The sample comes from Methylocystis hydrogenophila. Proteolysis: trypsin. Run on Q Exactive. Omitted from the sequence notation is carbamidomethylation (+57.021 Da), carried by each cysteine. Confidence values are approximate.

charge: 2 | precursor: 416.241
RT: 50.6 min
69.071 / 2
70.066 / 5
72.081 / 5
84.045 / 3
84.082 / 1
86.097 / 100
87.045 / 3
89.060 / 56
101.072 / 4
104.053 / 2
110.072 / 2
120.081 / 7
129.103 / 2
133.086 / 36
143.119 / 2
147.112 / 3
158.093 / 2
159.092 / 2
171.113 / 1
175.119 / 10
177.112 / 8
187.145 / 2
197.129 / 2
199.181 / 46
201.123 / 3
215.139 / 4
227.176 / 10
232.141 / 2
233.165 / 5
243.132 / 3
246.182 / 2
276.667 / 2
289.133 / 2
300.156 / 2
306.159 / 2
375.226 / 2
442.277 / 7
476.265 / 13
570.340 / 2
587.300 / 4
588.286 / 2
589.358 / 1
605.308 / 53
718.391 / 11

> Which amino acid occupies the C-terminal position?
Arginine [R].

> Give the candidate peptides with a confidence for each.
1. IIEGLMR (prob. 0.95)

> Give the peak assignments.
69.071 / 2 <none>
70.066 / 5 <none>
72.081 / 5 <none>
84.045 / 3 <E-H2O immonium>
84.082 / 1 <none>
86.097 / 100 <L/I immonium>
87.045 / 3 <none>
89.060 / 56 <none>
101.072 / 4 <none>
104.053 / 2 <M immonium>
110.072 / 2 <none>
120.081 / 7 <none>
129.103 / 2 <none>
133.086 / 36 <none>
143.119 / 2 <internal GL-CO>
147.112 / 3 <none>
158.093 / 2 <y1-NH3>
159.092 / 2 <none>
171.113 / 1 <internal GL>
175.119 / 10 <y1>
177.112 / 8 <none>
187.145 / 2 <none>
197.129 / 2 <none>
199.181 / 46 <a2>
201.123 / 3 <none>
215.139 / 4 <internal IE-CO>
227.176 / 10 <b2>
232.141 / 2 <none>
233.165 / 5 <none>
243.132 / 3 <internal IE>
246.182 / 2 <none>
276.667 / 2 <none>
289.133 / 2 <y2-NH3>
300.156 / 2 <internal IEG>
306.159 / 2 <y2>
375.226 / 2 <none>
442.277 / 7 <none>
476.265 / 13 <y4>
570.340 / 2 <none>
587.300 / 4 <y5-H2O>
588.286 / 2 <y5-NH3>
589.358 / 1 <none>
605.308 / 53 <y5>
718.391 / 11 <y6>